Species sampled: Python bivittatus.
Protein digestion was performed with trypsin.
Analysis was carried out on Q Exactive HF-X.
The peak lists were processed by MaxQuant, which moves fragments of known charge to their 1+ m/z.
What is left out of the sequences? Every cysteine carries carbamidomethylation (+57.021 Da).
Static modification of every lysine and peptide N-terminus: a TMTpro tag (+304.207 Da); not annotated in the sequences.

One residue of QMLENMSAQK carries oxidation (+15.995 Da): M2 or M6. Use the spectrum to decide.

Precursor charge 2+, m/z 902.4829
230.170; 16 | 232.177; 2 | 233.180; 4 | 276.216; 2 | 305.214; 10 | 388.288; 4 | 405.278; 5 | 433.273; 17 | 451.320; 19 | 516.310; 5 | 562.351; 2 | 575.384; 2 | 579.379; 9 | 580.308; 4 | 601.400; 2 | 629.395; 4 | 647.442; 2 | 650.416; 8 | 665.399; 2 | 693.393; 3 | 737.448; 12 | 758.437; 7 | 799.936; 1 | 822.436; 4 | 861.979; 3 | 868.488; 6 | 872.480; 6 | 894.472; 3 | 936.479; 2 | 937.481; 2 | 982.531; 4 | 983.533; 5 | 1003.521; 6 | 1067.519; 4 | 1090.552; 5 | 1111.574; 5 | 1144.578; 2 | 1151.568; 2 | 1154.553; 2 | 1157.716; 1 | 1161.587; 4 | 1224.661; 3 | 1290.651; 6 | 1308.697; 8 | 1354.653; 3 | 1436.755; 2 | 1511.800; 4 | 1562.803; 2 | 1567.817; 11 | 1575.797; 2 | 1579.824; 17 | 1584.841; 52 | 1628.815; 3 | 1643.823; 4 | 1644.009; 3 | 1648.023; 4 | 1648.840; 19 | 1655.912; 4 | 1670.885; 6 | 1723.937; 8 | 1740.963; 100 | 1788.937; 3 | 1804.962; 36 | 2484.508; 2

Modified at M2: QM(+15.99)LENMSAQK. Evidence: b2 at 580.308, y5 at 868.488 and y7 at 1111.574. Fits M2. Does not fit M6.

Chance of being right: 99%
Ions assigned: 305.214 is intact tag | 405.278 is a1 | 433.273 is b1 | 451.320 is y1 | 516.310 is b2-CH4SO | 562.351 is y2-NH3 | 579.379 is y2 | 580.308 is b2 | 629.395 is b3-CH4SO | 650.416 is y3 | 665.399 is a3 | 693.393 is b3 | 737.448 is y4 | 758.437 is b4-CH4SO | 822.436 is b4 | 868.488 is y5 | 872.480 is b5-CH4SO | 936.479 is b5 | 982.531 is y6 | 1003.521 is b6-CH4SO | 1067.519 is b6 | 1090.552 is b7-CH4SO | 1111.574 is y7 | 1154.553 is b7 | 1161.587 is b8-CH4SO | 1224.661 is y8